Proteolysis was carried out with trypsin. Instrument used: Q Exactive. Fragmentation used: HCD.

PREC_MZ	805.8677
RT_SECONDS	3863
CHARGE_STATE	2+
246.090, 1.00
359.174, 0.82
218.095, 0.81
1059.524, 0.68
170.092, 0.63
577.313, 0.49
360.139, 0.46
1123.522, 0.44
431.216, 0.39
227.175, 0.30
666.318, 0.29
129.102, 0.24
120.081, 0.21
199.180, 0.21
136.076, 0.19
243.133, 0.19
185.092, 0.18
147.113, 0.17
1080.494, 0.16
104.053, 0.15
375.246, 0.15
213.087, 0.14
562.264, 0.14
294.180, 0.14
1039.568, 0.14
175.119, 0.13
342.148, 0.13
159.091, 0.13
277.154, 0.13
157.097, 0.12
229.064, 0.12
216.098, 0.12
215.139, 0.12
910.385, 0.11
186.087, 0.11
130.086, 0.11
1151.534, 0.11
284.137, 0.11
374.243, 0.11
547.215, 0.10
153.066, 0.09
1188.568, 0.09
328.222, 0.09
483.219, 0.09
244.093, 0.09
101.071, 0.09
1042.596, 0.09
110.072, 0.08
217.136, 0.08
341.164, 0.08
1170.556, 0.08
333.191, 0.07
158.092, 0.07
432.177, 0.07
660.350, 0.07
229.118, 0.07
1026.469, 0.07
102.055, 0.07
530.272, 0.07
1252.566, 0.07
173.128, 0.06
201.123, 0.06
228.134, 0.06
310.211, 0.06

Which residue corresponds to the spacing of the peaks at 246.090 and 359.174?
Gap: 113.084 | Match: leucine or isoleucine (L/I) | Residue mass: 113.084

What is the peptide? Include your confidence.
{"NMLEPSTNM[Oxidation]PWFK": "almost certain, 99%"}

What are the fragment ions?
mz,ion
102.055,imm(E)
104.053,imm(M)
120.081,imm(F)
129.102,y_1-H2O
130.086,y_1-NH3
147.113,y_1
157.097,internal PS-CO
159.091,imm(W)
185.092,internal PS
215.139,internal LE-CO
216.098,internal TN
218.095,a_2
229.064,b_2-NH3
243.133,internal LE
246.090,b_2
277.154,y_2-NH3
284.137,internal PW
294.180,y_2
341.164,b_3-H2O
342.148,b_3-NH3
359.174,b_3
547.215,internal PSTNM[Oxidation]
562.264,y_9++
577.313,y_4
660.350,y_5-CH4SO
1026.469,y_8
1059.524,y_9-CH4SO
1123.522,y_9
1188.568,y_10-CH4SO
1252.566,y_10

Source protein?
Elongation factor 1-alpha 1 (eEF1alpha1, P08736), residues 200 to 212.